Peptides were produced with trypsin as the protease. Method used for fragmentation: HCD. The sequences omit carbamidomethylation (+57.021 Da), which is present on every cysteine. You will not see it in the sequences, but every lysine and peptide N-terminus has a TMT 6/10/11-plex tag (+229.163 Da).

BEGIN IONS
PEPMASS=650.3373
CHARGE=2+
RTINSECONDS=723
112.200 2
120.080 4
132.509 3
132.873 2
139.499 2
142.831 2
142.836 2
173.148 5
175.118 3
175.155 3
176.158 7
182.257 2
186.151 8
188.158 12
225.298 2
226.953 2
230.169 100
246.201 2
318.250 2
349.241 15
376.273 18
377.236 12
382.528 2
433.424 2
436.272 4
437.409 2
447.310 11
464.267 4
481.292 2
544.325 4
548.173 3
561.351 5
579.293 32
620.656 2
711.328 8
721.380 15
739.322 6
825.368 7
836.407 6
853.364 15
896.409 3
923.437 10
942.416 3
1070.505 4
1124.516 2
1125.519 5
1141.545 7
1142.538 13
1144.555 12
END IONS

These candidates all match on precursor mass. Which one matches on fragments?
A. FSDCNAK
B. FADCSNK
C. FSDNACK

A, sequence FSDCNAK. The number of matched b and y ions is 11 for A, 3 for B and 7 for C.

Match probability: 99%
Identified fragments:
m/z 120.08: immonium F
m/z 230.17: cleaved tag
m/z 349.24: a1
m/z 376.27: y1
m/z 377.24: b1
m/z 436.27: a2
m/z 447.31: y2
m/z 464.27: b2
m/z 544.33: y3-NH3
m/z 561.35: y3
m/z 579.29: b3
m/z 711.33: a4
m/z 721.38: y4
m/z 739.32: b4
m/z 825.37: a5
m/z 836.41: y5
m/z 853.36: b5
m/z 923.44: y6